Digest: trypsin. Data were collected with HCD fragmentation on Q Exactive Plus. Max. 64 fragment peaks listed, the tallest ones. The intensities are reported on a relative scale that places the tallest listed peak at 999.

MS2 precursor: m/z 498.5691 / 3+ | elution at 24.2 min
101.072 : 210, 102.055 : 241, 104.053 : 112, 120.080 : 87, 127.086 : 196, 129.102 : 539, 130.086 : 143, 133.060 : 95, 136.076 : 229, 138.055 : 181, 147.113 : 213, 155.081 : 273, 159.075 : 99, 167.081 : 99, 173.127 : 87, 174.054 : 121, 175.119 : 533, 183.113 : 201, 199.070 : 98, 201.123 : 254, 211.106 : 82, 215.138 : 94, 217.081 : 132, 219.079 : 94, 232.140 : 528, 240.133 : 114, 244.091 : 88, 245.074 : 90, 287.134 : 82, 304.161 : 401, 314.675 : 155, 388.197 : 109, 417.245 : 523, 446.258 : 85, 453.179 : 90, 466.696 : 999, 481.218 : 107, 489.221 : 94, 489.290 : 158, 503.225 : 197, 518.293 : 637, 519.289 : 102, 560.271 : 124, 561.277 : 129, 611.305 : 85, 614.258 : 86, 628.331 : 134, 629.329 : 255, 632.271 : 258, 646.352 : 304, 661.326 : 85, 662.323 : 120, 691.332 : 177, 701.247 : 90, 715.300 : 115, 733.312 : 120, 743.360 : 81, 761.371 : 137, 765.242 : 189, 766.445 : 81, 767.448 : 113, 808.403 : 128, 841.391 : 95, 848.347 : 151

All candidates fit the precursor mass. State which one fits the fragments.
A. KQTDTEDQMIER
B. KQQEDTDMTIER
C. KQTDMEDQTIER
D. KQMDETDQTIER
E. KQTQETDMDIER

Choice D, KQMDETDQTIER.

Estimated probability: 0.99
Ions assigned: [(101.072, "imm Q"), (102.055, "imm E"), (104.053, "imm M"), (120.080, "b2-H2O++"), (175.119, "y1"), (240.133, "b2-NH3"), (287.134, "y2-NH3"), (304.161, "y2"), (314.675, "y5-H2O++"), (388.197, "b3"), (417.245, "y3"), (503.225, "b4"), (518.293, "y4"), (614.258, "b5-H2O"), (629.329, "y5-NH3"), (632.271, "b5"), (646.352, "y5"), (715.300, "b6-H2O"), (733.312, "b6"), (743.360, "y6-H2O"), (761.371, "y6"), (848.347, "b7")]